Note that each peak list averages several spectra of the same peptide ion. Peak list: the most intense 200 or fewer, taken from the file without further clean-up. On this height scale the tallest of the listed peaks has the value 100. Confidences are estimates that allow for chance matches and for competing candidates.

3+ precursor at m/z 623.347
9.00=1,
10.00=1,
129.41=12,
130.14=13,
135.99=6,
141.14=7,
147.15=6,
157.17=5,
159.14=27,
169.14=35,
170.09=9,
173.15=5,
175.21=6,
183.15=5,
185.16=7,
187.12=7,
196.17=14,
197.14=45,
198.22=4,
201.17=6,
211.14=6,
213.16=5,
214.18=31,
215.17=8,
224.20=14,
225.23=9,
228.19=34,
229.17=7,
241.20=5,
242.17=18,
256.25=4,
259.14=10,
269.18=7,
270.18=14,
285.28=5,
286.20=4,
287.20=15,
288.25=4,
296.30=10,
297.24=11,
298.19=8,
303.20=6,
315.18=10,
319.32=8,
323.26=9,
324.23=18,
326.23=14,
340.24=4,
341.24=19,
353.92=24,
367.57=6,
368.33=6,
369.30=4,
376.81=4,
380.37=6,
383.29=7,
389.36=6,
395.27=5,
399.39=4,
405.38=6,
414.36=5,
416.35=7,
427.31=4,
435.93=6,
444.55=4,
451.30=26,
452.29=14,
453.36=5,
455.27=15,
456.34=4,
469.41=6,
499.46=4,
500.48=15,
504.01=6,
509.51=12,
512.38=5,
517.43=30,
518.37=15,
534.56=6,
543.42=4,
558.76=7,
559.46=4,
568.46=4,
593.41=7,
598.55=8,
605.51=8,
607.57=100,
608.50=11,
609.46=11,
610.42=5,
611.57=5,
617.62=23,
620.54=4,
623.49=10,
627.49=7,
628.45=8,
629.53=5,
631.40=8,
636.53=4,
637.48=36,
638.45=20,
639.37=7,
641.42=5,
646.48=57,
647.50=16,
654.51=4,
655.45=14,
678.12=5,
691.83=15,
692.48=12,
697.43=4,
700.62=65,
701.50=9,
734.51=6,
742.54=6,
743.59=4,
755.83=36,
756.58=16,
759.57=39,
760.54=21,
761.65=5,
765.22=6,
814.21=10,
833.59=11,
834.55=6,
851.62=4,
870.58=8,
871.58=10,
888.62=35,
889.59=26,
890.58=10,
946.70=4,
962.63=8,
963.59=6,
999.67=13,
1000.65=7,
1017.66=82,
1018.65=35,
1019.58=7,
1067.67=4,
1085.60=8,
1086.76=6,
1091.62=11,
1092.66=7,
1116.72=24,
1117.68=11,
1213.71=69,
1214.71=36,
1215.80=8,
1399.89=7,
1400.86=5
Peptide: QLVQWPVEEIETLRK [0.99]
PTMs: none
Molecular formula: C85H138N22O25
Bonds covered: 13 of 14
Order not shown by the fragments: Q1-L2
Explained peaks: y10++ (607.57), y8 (1017.66), y10 (1213.71), y11++ (700.62), y5 (646.48), y6 (759.57), b5-H2O (637.48), y10 13C (1214.71), y7 (888.62), y8 13C (1018.65), a2 (214.18), y4 (517.43), immonium W (159.14), b4-H2O (451.30), y7 13C (889.59), y9 (1116.72), parent-H2O+++ (617.62), y6 13C (760.54), b3 (341.24), b2 (242.17), y5 13C (647.50), y8-H2O++ or y4-NH3 (500.48), b5 (655.45), b2-H2O (224.20), y1-NH3 (130.14), y8-H2O (999.67), y8++ (509.51), b9-H2O (1091.62), y9 13C (1117.68), b7-H2O (833.59), y7+++ (297.24), y13++ (814.21), y7-NH3 (871.58), b3-H2O (323.26), b8-H2O (962.63), y5-H2O (628.45), y10-H2O++ (598.55), y3 (416.35), y11 (1399.89), y1 (147.15), b6-H2O (734.51), y6-NH3 (742.54), y2 (303.20), b4 (469.41), y11 13C (1400.86), y2-H2O (285.28), b7 (851.62), y4-H2O (499.46)

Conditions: The material is from Zea mays. Precursor fragmentation: HCD. The fragment scans are low resolution (about ±0.5 m/z).